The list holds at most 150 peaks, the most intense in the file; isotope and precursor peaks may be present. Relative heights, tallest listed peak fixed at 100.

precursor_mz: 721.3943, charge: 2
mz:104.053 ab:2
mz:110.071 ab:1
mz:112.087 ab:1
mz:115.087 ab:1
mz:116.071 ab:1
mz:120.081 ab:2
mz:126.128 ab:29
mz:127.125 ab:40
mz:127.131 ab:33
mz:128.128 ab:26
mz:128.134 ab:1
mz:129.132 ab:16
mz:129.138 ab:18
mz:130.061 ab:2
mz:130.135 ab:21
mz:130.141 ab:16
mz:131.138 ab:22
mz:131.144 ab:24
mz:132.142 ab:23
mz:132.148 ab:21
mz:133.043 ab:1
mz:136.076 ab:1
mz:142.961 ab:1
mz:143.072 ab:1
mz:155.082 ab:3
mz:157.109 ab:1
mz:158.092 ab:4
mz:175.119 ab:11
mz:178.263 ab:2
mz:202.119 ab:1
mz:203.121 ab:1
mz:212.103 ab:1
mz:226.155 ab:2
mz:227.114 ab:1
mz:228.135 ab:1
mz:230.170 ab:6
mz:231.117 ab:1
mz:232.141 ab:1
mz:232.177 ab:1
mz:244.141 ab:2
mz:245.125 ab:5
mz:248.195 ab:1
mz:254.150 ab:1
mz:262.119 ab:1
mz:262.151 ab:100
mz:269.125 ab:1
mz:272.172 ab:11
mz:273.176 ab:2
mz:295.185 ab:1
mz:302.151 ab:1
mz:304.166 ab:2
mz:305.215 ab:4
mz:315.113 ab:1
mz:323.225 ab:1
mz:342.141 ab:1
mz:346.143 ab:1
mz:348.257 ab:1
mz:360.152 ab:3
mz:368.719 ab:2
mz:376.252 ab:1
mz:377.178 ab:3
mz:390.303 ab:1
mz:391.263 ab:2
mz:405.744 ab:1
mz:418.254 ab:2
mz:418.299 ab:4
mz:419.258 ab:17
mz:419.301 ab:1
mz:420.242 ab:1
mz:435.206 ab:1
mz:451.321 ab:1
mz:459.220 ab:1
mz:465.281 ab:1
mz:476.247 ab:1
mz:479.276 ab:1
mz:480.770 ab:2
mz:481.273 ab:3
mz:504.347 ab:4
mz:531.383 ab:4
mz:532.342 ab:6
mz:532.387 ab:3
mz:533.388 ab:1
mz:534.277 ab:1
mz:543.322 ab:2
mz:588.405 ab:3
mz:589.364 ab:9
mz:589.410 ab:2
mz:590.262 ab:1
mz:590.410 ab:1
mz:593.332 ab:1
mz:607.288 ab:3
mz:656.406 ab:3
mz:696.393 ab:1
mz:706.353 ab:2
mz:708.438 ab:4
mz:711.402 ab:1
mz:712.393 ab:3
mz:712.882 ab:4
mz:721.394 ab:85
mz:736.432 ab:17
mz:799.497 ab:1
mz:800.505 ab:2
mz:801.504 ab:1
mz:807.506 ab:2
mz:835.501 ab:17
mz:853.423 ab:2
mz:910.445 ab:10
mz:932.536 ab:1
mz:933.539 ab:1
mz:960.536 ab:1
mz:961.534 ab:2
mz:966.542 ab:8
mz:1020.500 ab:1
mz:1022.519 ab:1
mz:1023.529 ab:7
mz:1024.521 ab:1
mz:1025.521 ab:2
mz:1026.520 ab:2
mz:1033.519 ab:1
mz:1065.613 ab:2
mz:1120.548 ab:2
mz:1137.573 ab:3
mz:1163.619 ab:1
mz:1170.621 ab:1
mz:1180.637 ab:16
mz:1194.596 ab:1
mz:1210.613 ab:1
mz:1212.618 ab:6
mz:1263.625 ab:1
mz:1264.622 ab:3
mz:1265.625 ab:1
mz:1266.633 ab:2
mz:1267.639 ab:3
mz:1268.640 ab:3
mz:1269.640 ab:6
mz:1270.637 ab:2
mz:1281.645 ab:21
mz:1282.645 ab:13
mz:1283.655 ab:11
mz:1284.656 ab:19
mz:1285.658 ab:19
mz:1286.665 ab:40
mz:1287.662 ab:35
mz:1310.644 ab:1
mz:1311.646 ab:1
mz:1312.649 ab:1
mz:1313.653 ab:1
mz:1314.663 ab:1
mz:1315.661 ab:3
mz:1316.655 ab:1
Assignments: 175.119 [y1]; 262.151 [y2]; 377.178 [y3]; 476.247 [y4]; 607.288 [y5]; 706.353 [y6]; 853.423 [y7]; 910.445 [y8]; 1023.529 [y9]; 419.258 [b1]; 532.342 [b2]; 589.364 [b3]; 736.432 [b4]; 835.501 [b5]; 966.542 [b6]; 1065.613 [b7]; 1180.637 [b8]; 157.109 [y1-H2O]; 158.092 [y1-NH3]; 244.141 [y2-H2O]; 245.125 [y2-NH3]; 360.152 [y3-NH3]; 459.220 [y4-NH3]; 590.262 [y5-NH3]; 1163.619 [b8-NH3]; 391.263 [a1]; 504.347 [a2]; 708.438 [a4]; 807.506 [a5]; 712.393 [prec-H2O++]; 712.882 [prec-NH3++]; 721.394 [prec++]; 203.121 [internal-VM-CO]; 231.117 [internal-VM]; 304.166 [internal-GFV]; 346.143 [internal-MVD]; 435.206 [internal-GFVM]; 104.053 [imm M]; 112.087 [imm R-NH3]; 120.081 [imm F]; 305.215 [tag ion]; 126.128 [reporter ion]; 127.125 [reporter ion]; 127.131 [reporter ion]; 128.128 [reporter ion]; 128.134 [reporter ion]; 129.132 [reporter ion]; 129.138 [reporter ion]; 130.135 [reporter ion]; 130.141 [reporter ion]; 131.138 [reporter ion]; 131.144 [reporter ion]; 132.142 [reporter ion]; 132.148 [reporter ion]
Proposed sequence: [TMTpro]-NIGFVMVDSR, very strong, 99%
PTMs: a TMTpro tag on the N-terminus | Monoisotopic mass: 1440.7720 Da | Matched intensity: 68% | Cleavages seen: 9 of 9 | Protein: Calsequestrin-2 (Casq2, O09161) | Organism: Mus musculus | Observed mass: 1440.774 Da | Order not shown by the fragments: none

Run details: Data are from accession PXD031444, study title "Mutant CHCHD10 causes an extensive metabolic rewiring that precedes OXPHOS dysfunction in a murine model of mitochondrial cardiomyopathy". The sample under study is from Mus musculus. The protease here was trypsin. Instrument: Orbitrap Fusion Lumos (fragmentation by HCD).